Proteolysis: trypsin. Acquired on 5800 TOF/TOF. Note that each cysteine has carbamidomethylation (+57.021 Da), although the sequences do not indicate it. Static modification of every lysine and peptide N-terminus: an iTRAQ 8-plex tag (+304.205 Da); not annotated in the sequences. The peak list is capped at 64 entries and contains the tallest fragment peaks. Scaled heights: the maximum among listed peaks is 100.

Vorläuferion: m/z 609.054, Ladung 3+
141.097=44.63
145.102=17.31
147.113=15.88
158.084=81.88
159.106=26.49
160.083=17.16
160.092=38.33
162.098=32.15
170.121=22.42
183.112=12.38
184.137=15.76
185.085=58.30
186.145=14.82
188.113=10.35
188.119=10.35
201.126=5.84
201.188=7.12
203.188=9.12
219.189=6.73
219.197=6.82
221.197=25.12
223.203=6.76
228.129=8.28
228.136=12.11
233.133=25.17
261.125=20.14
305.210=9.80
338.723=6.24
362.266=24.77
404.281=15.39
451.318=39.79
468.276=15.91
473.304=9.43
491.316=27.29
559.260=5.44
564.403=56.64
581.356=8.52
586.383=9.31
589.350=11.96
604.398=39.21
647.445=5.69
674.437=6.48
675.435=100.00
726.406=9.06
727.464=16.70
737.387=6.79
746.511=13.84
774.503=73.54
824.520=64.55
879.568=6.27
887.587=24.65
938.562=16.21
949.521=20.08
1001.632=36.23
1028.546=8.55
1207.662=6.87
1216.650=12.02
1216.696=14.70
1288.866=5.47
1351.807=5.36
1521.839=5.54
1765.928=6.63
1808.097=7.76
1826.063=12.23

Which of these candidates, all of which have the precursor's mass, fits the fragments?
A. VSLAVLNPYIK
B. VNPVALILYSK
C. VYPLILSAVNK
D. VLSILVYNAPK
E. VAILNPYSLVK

Option A, VSLAVLNPYIK.

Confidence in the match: secure, 99%
What each peak is: 675.435 [b4] | 774.503 [b5] | 824.520 [y4] | 564.403 [y2] | 451.318 [y1] | 604.398 [b3] | 1001.632 [b7] | 491.316 [b2] | 887.587 [b6] | 261.125 [internal PY] | 727.464 [y3] | 938.562 [y5] | 404.281 [b1] | 746.511 [a5] | 183.112 [internal SL-H2O] | 228.136 [internal LN] | 473.304 [b2-H2O] | 586.383 [b3-H2O] | 201.126 [internal SL]